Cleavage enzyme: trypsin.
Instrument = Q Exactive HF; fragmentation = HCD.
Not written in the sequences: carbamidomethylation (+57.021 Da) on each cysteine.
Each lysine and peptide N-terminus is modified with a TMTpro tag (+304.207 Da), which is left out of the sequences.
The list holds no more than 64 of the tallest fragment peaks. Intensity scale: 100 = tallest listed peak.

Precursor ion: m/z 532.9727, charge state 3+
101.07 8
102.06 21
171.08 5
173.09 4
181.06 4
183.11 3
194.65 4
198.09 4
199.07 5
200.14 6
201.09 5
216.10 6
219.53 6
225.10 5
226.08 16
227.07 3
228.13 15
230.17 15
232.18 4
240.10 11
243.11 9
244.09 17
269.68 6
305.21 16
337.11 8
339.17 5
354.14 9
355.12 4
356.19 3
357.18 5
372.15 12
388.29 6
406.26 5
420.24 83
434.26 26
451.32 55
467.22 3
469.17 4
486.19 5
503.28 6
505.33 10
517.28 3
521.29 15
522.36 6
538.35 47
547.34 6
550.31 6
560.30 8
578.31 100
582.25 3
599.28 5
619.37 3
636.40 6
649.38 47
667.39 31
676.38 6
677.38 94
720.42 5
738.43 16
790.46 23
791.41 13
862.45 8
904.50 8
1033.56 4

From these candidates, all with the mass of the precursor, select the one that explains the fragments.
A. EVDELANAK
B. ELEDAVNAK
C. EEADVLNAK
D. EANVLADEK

B

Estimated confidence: 0.99
Peaks accounted for: y(1) 451.32; b(1) 434.26; imm. E 102.06; tag ion 305.21; b(4) 791.41; y(2)-NH3 505.33; y(6)-NH3 904.50; b(5) 862.45; b(3) 676.38; y(2) 522.36; y(3) 636.40; b(2) 547.34; a(1) 406.26; y(7)-NH3++ 517.28; y(3)-NH3 619.37
Probable second peptide in the scan: ESGVINEQNLAESK (4+, m/z 532.30): b(2) 521.29; y(2) 538.35; b(3) 578.31; y(3) 667.39; b(4) 677.38; y(4) 738.43; b(5) 790.46